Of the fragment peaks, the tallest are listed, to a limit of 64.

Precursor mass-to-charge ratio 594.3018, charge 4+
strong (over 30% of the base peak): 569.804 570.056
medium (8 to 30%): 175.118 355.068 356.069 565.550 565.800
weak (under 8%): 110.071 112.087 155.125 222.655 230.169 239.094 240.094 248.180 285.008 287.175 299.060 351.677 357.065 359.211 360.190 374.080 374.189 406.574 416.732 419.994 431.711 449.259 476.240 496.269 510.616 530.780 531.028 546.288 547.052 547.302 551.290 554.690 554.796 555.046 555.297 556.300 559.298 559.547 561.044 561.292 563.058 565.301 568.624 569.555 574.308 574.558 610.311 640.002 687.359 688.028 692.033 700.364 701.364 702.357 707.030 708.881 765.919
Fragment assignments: 175.118 (y1 +R) | 222.655 (y3^2 +LR) | 287.175 (y4^2 +E) | 431.711 (y6^2 +C[Carbamidomethyl]E) | 359.211 (b1 +[TMT6plex]-E) | 496.269 (b2 +H) | 610.311 (b3 +N) | 374.189 (b4^2 +H) | 406.574 (b6^3 +LK[TMT6plex]) | 449.259 (b7^3 +Q) | 708.881 (y9-H3PO4^2) | 569.804 (parent-H3PO4^4) | 110.071 (Imm-H) | 112.087 (Imm-R-NH3) | 230.169 (cleaved tag) | 570.056 (parent-H3PO4^4 M+1)
Plausible peptides:
1) [TMT6plex]-EHNHLK[TMT6plex]QS[Phospho]C[Carbamidomethyl]EELRR, very high
Formula: C90[13C]8H163N30[15N]2O32PS | Calculated mass: 2373.1779 Da | Error: +0.1 ppm | Share of listed intensity explained: 55% | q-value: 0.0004 | Residues whose order the peaks leave open: L5-K6, C9-E10, L12-R13

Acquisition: The specimen is from Danio rerio. The proteins were cleaved with trypsin. Measured on Q Exactive Plus (HCD).